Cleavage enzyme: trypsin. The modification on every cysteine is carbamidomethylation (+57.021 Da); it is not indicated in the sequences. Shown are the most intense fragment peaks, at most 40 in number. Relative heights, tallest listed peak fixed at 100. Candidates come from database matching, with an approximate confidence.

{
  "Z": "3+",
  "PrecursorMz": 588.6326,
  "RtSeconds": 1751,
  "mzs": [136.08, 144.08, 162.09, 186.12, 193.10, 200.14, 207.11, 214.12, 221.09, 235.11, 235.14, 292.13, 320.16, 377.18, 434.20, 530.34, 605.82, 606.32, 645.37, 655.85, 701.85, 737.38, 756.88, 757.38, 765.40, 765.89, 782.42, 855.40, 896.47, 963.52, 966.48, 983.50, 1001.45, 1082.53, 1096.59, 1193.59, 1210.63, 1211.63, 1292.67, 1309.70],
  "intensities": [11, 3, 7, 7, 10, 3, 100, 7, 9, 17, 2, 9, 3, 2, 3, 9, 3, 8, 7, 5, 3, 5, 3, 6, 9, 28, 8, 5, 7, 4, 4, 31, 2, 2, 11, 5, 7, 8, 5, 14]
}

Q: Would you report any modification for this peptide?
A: Modifications to report: none.

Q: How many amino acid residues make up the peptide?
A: The peptide is 15 residues long.

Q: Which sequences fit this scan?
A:
#1 SFGYVNLSNHDNLRK [0.99]

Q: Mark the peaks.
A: 136.08: Imm-Y | 186.12: int VN-CO | 193.10: int GY-CO | 200.14: y3-NH3(2+) | 207.11: a2 | 214.12: int VN | 221.09: int GY | 235.11: b2 | 292.13: b3 | 320.16: int GYV | 377.18: int YVN | 434.20: int GYVN | 530.34: y4 | 605.82: y10(2+) | 645.37: y5 | 756.88: y13-NH3(2+) | 765.40: y13(2+) | 782.42: y6 | 896.47: y7 | 966.48: y8-NH3 | 983.50: y8 | 1096.59: y9 | 1193.59: y10-NH3 | 1210.63: y10 | 1211.63: y10 iso1 | 1292.67: y11-NH3 | 1309.70: y11

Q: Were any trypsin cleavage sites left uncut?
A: 1 (after R14).

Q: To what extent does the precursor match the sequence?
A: Calculated m/z 588.6323 implies an error of +0.5 ppm.

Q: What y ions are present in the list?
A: y4, y5, y6, y7, y8, y9, y10, y11 and y13.